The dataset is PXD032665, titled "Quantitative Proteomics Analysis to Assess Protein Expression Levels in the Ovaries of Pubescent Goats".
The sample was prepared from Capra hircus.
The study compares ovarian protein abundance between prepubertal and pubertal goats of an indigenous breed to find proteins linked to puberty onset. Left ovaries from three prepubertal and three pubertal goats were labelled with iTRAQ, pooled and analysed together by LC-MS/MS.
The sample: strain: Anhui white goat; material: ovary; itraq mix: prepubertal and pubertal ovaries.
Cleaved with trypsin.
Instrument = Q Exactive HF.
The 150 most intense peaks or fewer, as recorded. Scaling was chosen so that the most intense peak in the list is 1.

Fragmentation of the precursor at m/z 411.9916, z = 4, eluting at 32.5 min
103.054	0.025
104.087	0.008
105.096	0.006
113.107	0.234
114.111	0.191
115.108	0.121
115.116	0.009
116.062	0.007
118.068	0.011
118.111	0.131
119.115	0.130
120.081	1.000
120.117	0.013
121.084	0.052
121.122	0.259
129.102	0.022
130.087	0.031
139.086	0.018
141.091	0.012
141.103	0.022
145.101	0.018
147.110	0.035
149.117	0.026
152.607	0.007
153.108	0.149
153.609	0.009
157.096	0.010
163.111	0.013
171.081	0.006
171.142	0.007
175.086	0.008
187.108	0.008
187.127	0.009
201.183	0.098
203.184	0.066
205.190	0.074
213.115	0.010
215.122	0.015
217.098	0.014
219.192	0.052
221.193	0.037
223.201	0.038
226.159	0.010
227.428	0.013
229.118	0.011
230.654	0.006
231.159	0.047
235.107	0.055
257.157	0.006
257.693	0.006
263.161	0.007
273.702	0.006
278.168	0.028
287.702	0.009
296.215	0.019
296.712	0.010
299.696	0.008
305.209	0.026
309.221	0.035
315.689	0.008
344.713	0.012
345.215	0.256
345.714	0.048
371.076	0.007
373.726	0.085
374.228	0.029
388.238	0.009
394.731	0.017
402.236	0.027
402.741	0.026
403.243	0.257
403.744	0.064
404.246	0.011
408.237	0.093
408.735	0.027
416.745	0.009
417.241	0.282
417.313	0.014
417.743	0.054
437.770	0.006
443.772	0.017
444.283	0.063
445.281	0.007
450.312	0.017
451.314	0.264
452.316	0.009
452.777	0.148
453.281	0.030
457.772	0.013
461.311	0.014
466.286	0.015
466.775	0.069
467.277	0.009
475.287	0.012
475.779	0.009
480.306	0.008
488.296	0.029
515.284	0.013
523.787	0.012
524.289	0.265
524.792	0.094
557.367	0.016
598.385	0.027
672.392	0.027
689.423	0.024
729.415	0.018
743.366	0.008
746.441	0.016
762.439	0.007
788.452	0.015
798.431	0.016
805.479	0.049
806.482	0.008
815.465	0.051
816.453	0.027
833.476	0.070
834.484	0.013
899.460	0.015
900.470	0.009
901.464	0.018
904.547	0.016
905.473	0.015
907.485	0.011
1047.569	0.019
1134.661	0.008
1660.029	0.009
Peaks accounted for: 113.107 (tag reporter), 114.111 (tag reporter), 115.108 (tag reporter), 115.116 (tag reporter), 118.111 (tag reporter), 119.115 (tag reporter), 120.117 (tag reporter), 121.122 (tag reporter), 187.108 (int. SV), 226.159 (y1++), 229.118 (int. LD), 231.159 (b1++), 287.702 (b2++), 299.696 (y2++), 305.209 (cleaved tag), 345.215 (b3++), 345.714 (b3++ isotope), 373.726 (b4++), 374.228 (b4++ isotope), 408.237 (b5-H2O++), 408.735 (b5-H2O++ isotope), 417.241 (b5++), 417.743 (b5++ isotope), 451.314 (y1+), 452.316 (y1+ isotope), 457.772 (b6-H2O++), 461.311 (b1+), 466.775 (b6++), 467.277 (b6++ isotope), 515.284 (b7-H2O++), 524.289 (b7++), 524.792 (b7++ isotope), 557.367 (b2-NH3+), 598.385 (y2+), 672.392 (b3-NH3+), 689.423 (b3+), 729.415 (b4-NH3+), 746.441 (b4+), 805.479 (a5+), 806.482 (a5+ isotope), 815.465 (b5-H2O+), 816.453 (b5-NH3+), 833.476 (b5+), 834.484 (b5+ isotope), 1047.569 (b7+)
Match: (+304.21)-RLDGSVDFK(+304.21) [very strong]
Mods: an iTRAQ 8-plex tag on the N-terminus and an iTRAQ 8-plex tag on K9
Calculated mass: 1643.9456 Da
Precursor mass error: -5.1 ppm
Intensity explained: 51%
Backbone bonds with an ion: 8 of 8
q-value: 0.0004
Observed mass: 1643.937 Da
Residues whose order the peaks leave open: none